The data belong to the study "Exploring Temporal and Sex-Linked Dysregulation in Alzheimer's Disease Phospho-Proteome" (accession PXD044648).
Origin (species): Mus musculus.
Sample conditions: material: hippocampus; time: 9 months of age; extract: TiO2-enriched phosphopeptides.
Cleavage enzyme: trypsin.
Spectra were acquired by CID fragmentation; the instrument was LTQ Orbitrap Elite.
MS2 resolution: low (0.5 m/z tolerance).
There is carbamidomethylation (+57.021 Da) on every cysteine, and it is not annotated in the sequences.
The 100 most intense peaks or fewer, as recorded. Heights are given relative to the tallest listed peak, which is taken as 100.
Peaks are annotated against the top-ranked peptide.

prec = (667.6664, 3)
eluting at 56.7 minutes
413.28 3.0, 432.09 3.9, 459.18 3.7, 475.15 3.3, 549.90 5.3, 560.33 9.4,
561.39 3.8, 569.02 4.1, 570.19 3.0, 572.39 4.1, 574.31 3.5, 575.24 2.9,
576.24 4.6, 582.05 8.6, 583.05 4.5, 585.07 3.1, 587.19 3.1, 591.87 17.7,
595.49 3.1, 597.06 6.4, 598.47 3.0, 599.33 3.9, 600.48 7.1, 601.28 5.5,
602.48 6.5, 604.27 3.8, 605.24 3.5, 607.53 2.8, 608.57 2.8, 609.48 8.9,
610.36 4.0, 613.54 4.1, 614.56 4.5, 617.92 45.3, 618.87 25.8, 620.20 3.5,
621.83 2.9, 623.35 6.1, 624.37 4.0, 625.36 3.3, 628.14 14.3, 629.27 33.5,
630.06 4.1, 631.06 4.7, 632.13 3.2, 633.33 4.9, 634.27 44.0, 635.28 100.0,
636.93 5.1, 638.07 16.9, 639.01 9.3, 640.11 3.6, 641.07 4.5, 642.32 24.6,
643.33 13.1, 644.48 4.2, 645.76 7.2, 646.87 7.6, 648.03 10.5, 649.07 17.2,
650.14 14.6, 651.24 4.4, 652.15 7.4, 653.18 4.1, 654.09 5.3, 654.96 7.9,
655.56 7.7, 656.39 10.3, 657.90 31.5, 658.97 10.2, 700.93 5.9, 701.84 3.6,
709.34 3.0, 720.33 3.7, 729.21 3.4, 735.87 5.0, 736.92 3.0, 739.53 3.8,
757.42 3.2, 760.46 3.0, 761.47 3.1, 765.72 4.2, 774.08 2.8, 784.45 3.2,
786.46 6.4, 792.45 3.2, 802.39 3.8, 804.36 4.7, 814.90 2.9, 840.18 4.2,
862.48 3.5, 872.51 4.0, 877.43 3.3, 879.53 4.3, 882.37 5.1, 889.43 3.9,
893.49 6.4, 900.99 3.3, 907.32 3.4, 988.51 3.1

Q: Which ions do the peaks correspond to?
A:
- y5, 572.39
- y10++, 560.33
- y11++, 617.92
- b8, 882.37
- y6-NH3, 642.32
- p-H3PO4+++, 635.28
- y6-NH3 M+1, 643.33

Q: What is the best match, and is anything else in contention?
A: KEPVANQDPVS(ph)PSLVQGR
Confidence in the match: 0.90

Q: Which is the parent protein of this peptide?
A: Muscarinic acetylcholine receptor M2 (Chrm2, Q9ERZ4), residues 222 to 239.

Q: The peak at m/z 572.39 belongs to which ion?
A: The peak at m/z 572.39 belongs to y5, i.e. the last 5 residues (LVQGR), charge 1+.

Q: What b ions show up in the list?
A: b8.